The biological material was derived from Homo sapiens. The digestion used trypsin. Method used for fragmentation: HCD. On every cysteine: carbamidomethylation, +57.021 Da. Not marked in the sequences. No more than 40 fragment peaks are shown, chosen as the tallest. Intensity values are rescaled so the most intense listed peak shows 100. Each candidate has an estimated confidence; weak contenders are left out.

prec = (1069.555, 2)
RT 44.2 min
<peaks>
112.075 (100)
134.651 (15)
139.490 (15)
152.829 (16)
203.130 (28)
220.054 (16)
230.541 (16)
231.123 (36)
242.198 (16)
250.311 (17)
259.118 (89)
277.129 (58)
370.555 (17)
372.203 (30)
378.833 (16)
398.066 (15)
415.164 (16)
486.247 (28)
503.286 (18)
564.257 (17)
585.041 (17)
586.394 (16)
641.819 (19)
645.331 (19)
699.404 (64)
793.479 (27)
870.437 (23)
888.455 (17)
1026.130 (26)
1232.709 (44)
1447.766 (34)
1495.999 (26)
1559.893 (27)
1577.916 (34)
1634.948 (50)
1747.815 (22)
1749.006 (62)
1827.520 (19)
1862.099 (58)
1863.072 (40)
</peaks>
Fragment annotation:
| m/z | ion |
|---|---|
| 503.286 | y5 |
| 699.404 | y7 |
| 277.129 | b2 |
| 259.118 | b2-H2O |
| 372.203 | b3-H2O |
| 486.247 | b4-H2O |
| 112.075 | a1 |
Candidates:
1. (+42.01)-PHINGPFTPDLAHPVAEVGK - 0.60
Precursor neutral mass: 2137.095 Da